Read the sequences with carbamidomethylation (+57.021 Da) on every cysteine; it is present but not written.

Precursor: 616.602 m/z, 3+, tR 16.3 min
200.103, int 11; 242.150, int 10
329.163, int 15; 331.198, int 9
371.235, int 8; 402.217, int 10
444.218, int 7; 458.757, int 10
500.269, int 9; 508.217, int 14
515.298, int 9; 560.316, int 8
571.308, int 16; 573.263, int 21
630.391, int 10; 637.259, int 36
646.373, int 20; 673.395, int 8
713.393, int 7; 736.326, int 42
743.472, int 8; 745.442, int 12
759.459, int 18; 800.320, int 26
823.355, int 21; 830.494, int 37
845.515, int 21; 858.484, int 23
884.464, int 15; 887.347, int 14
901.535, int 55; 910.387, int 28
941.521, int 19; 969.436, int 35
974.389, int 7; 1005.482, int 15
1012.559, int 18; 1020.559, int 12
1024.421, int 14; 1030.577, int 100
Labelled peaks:
  508.217 y4
  637.259 y5 +E
  800.320 y6 +Y
  887.347 y7 +S
  974.389 y8 +S
  242.150 b3 +AGL
  444.218 y4-CH4SO
  573.263 y5-CH4SO
  736.326 y6-CH4SO
  823.355 y7-CH4SO
  910.387 y8-CH4SO
Putative IDs:
1. AGLIGSCTNSSYEDM[Oxidation]AR	0.90
PTMs: oxidation on M15
Formula: C73H118N22O30S2
Matched intensity: 29%

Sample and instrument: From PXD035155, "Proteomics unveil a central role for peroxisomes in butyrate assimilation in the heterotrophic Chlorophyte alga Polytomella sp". Organism of origin: Polytomella sp. SAG 198.80. The sample: strain: SAG 198.80; material: cells; medium: HAP medium with acetate (1 gC/L); time: exponential growth phase. Proteins were cut into peptides with trypsin. The mass spectrometer used for acquisition was Q Exactive HF.